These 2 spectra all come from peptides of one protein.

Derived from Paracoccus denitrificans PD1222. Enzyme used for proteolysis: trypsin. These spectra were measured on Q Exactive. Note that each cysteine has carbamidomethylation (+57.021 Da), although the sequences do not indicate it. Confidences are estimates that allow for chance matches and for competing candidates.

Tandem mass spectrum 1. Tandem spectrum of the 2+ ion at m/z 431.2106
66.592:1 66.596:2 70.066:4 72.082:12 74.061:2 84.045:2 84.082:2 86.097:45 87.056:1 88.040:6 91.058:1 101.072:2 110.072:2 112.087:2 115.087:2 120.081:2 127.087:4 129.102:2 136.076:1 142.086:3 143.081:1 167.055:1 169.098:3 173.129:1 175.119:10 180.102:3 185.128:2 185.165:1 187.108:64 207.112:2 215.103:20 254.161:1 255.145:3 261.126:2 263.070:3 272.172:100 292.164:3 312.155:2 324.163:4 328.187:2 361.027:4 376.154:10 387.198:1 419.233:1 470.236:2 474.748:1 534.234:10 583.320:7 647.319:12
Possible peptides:
- DVIM[Oxidation]DPR - 99%
Interpreted peaks: imm. P at 70.07, imm. V at 72.08, imm. L/I at 86.10, a1 at 88.04, imm. R-NH3 at 112.09, y1 at 175.12, a2 at 187.11, b2 at 215.10, y2-H2O at 254.16, y2-NH3 at 255.15, IM[Oxidation] internal at 261.13, M[Oxidation]D internal at 263.07, y2 at 272.17, y5-CH4SO^2 at 292.16, y5^2 at 324.16, b3 at 328.19, IM[Oxidation]D internal at 376.15, y3 at 387.20, y4-CH4SO at 470.24, y4 at 534.23, y5-CH4SO at 583.32, y5 at 647.32

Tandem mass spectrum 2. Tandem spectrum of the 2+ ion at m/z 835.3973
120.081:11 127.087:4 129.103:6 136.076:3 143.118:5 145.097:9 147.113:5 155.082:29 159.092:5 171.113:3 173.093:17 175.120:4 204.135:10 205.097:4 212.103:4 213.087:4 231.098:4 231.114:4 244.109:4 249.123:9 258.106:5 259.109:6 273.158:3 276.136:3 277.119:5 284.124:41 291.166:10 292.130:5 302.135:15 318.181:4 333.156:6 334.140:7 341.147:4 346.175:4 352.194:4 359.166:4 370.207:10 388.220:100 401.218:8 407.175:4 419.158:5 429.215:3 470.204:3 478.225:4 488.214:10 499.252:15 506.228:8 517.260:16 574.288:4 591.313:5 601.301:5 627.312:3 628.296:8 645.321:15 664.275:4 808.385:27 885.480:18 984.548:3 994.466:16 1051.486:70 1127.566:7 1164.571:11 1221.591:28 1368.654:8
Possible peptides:
- ATEFGIGWYQEPSGK - 99%
Interpreted peaks: imm. F at 120.08, y1-H2O at 129.10, imm. Y at 136.08, GI-CO internal at 143.12, a2 at 145.10, y1 at 147.11, b2-H2O at 155.08, imm. W at 159.09, GI internal at 171.11, b2 at 173.09, y2 at 204.14, FG internal at 205.10, TE-H2O internal at 213.09, TE internal at 231.10, GW internal at 244.11, EF-CO internal at 249.12, EF-H2O internal at 259.11, y3-H2O at 273.16, EF internal at 277.12, b3-H2O at 284.12, y3 at 291.17, YQ internal at 292.13, b3 at 302.14, FGI internal at 318.18, EFG internal at 334.14, y4-H2O at 370.21, y4 at 388.22, GWY internal at 407.18, b5-H2O at 488.21, y5-H2O at 499.25, b5 at 506.23, y5 at 517.26, b6-H2O at 601.30, y6-H2O at 627.31, y6-NH3 at 628.30, y6 at 645.32, y7 at 808.39, y8 at 994.47, y9 at 1051.49, y10 at 1164.57, y11 at 1221.59, y12 at 1368.65

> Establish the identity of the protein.
Allergen V5/Tpx-1 family protein (Pden_2580, A1B573).

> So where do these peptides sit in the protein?
DVIMDPR (151-157), ATEFGIGWYQEPSGK (158-172).

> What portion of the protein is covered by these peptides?
A total of 22 of 199 residues (11%).